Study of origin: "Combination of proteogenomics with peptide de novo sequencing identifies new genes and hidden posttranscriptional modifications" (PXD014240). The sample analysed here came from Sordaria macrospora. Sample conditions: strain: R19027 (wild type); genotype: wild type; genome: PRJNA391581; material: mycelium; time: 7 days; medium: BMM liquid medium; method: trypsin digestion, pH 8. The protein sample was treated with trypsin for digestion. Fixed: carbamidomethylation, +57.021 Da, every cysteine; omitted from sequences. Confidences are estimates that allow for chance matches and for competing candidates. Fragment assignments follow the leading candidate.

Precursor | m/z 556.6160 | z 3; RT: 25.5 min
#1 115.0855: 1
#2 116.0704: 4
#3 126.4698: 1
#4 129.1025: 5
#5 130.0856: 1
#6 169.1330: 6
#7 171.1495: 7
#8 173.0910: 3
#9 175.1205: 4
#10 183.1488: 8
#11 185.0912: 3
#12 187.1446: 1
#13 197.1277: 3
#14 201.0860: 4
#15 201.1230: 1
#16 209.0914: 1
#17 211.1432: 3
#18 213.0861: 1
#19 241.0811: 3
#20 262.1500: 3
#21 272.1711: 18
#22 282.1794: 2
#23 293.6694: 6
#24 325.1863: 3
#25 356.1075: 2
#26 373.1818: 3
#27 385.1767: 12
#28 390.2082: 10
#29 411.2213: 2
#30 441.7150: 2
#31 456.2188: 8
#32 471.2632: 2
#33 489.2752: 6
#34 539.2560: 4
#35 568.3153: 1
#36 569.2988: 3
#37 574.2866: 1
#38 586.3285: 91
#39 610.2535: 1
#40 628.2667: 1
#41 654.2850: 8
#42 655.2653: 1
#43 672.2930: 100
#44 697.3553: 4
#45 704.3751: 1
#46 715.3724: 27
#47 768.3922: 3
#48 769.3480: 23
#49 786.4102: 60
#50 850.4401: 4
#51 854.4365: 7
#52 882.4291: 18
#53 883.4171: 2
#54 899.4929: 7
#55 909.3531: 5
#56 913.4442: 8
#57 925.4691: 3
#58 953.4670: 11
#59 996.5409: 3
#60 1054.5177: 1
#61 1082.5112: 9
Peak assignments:
169.13 → internal-PV-28
173.09 → internal-AE-28
175.12 → y1
183.15 → internal-PL-28
185.09 → internal-SP
197.13 → internal-PV
201.09 → internal-AE
211.14 → internal-PL
213.09 → internal-PD
262.15 → y2
282.18 → internal-PLA
293.67 → y5^2
325.19 → internal-PVQ
373.18 → y3-17
385.18 → b7^2
390.21 → y3
411.22 → internal-PLAE
441.72 → b8^2
456.22 → b4
471.26 → y4-18
489.28 → y4
539.26 → b5-18
568.32 → y5-18
569.30 → y5-17
586.33 → y5
654.29 → b6-18
655.27 → b6-17
672.29 → b6
697.36 → y6-18
715.37 → y6
768.39 → y7-18
769.35 → b7
786.41 → y7
854.44 → a8
882.43 → b8
899.49 → y8
925.47 → a9
953.47 → b9
996.54 → y9
1054.52 → a10
1082.51 → b10
Candidate peptides:
1. RSPDTDPLAEPVQSR: firm
Elemental formula: C69H114N22O26
Mass error: -0.8 ppm
Explained intensity: 88%
Backbone bonds with an ion: 10 of 14
Protein's organism: Sordaria macrospora
Residues whose order the peaks leave open: R1-D4, T5-D6